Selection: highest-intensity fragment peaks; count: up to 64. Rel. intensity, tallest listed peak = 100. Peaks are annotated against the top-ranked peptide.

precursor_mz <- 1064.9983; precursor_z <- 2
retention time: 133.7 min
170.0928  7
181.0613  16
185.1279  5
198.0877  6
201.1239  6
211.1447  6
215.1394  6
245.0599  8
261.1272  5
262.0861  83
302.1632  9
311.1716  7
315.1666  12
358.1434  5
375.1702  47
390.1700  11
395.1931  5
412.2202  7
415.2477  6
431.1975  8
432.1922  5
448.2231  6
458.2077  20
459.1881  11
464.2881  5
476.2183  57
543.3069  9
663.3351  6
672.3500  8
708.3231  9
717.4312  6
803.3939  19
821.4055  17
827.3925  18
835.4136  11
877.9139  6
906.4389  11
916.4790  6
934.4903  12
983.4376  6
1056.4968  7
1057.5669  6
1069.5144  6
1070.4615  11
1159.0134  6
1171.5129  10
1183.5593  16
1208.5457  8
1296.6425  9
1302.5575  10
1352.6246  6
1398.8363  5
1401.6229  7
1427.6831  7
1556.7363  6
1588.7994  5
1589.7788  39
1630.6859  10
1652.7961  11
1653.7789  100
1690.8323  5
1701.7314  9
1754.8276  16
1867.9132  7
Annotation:
y7 983.4376
y8 1070.4615
y9 1171.5129
y10 1302.5575
y11 1401.6229
y13 1630.6859
y14 1701.7314
b2 201.1239
b3 315.1666
Best candidate: LSNLANDVMTSW(ox)QDK(+8)YGY
Posterior probability: 0.55
Other contenders: -
Measured neutral mass: 2127.982 Da

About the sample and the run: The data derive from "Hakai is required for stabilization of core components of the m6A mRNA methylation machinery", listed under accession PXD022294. Species: Drosophila melanogaster. Sample conditions: strain: S2R+; material: cells; silac mix: Hakai knockdown (heavy) vs lacZ control knockdown (light), forward. Protein cleavage by trypsin. The instrument in this experiment was Q Exactive Plus; ions were fragmented by HCD.